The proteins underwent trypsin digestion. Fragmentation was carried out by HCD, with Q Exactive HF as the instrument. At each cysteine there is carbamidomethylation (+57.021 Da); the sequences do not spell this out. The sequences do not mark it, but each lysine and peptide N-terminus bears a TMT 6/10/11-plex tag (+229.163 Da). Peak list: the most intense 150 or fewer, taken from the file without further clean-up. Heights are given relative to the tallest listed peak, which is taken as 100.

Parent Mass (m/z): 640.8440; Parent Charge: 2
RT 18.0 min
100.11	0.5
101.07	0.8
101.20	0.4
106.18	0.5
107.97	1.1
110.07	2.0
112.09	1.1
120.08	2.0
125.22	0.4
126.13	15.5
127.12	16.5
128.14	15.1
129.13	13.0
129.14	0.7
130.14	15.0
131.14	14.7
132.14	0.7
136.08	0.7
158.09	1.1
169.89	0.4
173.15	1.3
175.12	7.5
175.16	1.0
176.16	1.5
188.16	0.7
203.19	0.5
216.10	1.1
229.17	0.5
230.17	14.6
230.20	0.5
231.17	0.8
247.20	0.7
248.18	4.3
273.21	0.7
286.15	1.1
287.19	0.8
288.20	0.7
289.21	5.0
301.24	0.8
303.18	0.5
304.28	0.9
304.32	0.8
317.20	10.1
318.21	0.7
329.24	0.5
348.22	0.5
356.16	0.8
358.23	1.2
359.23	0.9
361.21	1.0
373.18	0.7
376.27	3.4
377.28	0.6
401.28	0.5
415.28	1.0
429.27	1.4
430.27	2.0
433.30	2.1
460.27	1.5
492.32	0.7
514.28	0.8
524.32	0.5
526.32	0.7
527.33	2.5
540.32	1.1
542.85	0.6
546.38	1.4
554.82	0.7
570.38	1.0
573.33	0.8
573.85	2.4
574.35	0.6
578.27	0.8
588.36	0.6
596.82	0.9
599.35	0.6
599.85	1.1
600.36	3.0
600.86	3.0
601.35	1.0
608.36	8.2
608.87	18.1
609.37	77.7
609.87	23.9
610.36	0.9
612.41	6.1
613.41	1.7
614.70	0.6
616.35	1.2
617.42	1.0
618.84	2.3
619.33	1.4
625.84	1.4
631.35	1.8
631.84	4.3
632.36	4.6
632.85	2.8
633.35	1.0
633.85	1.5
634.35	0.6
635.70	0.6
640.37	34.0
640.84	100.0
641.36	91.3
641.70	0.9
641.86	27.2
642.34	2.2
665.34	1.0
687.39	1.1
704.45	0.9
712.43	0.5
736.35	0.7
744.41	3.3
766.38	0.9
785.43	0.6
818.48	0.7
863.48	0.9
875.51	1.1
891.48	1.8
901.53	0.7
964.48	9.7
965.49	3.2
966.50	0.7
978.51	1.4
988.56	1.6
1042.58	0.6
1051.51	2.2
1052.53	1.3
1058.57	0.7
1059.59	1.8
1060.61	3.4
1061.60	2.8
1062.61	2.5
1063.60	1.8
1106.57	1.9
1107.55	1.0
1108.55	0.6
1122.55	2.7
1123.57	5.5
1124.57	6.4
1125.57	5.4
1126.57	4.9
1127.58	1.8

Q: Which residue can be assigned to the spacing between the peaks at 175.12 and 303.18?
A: For a gap of 128.06, the match is glutamine (Q), with residue mass 128.06.

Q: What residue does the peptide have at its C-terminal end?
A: R, that is, arginine.

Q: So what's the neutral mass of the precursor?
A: M = (m/z − 1.00728) × 2 = 1279.673 Da.

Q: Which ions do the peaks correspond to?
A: 640.84 = prec^2+, 127.12 = reporter, 126.13 = reporter, 128.14 = reporter, 130.14 = reporter, 131.14 = reporter, 230.17 = tag ion, 129.13 = reporter, 317.20 = b1, 964.48 = y9, 175.12 = y1, 289.21 = a1, 631.84 = prec-H2O^2+, 744.41 = b6, 965.49 = y9 isotope, 120.08 = immonium F, 1106.57 = b9, 891.48 = b7, 978.51 = b8, 616.35 = b4, 687.39 = b5, 158.09 = y1-NH3, 286.15 = y2-NH3, 112.09 = immonium R-NH3, 665.34 = y6, 863.48 = a7, 766.38 = y7, 231.17 = tag ion isotope, 101.07 = immonium Q, 966.50 = y9 2nd isotope, 318.21 = b1 isotope, 373.18 = y3-NH3, 129.14 = reporter, 132.14 = reporter isotope, 588.36 = a4, 303.18 = y2

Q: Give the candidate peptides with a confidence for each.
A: SPTTAGFSQR, probability 0.99

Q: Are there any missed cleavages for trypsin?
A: Missed sites: 0.

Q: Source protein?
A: C-Jun-amino-terminal kinase-interacting protein 3 (Mapk8ip3, E9PSK7), residues 588 to 597.